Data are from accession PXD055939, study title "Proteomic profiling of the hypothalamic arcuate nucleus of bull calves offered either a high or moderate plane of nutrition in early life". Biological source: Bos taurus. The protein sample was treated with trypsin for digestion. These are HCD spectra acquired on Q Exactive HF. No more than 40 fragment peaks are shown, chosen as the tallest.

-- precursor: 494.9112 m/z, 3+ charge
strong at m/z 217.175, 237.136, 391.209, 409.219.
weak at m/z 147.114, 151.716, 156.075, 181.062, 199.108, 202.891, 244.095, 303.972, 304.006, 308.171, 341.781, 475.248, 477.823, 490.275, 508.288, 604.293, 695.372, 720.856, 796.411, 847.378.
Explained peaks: b4-H2O = 391.21, b4 = 409.22, b2 = 237.14, y5 = 604.29, y7 = 847.38, b5-H2O = 490.28, b5 = 508.29, y4 = 475.25, y1 = 147.11, b3 = 308.17, int. NE = 244.10
Candidate sequences:
1. HVATVQNEEEAQK (0.99)
Chemical formula: C61H99N19O24
Calculated monoisotopic mass: 1481.7110 Da
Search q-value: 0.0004
Precursor neutral mass: 1481.712 Da
Stretches of unproven order: H1-V2, N7-E8, E10-Q12